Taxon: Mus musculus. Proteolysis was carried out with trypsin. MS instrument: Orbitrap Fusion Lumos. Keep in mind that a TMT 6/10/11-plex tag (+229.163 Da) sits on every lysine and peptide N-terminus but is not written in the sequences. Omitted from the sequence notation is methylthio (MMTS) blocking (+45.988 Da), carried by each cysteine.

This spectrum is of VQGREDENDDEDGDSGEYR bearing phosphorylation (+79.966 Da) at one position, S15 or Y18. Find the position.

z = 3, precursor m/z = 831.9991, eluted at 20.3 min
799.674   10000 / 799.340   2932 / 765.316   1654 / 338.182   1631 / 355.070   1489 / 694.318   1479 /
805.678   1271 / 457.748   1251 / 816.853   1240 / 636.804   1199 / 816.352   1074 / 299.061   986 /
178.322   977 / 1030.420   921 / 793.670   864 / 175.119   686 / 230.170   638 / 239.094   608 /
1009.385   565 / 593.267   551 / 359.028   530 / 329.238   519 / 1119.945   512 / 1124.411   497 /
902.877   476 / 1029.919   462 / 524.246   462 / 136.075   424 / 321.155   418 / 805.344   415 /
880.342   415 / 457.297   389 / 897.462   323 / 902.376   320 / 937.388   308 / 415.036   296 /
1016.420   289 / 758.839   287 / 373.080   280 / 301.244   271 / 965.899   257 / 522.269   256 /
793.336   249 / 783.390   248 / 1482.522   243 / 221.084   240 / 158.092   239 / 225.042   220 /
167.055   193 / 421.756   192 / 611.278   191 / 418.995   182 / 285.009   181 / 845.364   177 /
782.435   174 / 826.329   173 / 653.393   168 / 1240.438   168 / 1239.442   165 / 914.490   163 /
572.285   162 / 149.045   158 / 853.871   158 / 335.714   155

The fragment evidence, y2 at 338.182 and y4 at 524.246, agrees with S15 but not with Y18. The modified site is S15, giving VQGREDENDDEDGDS(ph)GEYR.

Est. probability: 99%
Annotation: parent-H3PO4^3 (799.340) | y7-H3PO4 (765.316) | y2 (338.182) | b10^2 (694.318) | b6^2 (457.748) | b12^2+i (816.853) | b9^2 (636.804) | b12^2 (816.352) | b17-H3PO4^2+i (1030.420) | y1 (175.119) | intact tag (230.170) | y9-H3PO4 (1009.385) | y5-H3PO4 (593.267) | b1 (329.238) | y10-H3PO4 (1124.411) | b14^2+i (902.877) | b17-H3PO4^2 (1029.919) | y4 (524.246) | immonium Y (136.075) | y2-NH3 (321.155) | y8-H3PO4 (880.342) | b2 (457.297) | b6-NH3 (897.462) | b14^2 (902.376) | b11^2 (758.839) | a1 (301.244) | b7^2 (522.269) | y13-H3PO4 (1482.522) | y1-NH3 (158.092) | b5-NH3 (782.435) | parent-NH3^3 (826.329) | b4-NH3 (653.393) | y11-H3PO4+i (1240.438) | y11-H3PO4 (1239.442) | b6 (914.490) | b4^2 (335.714)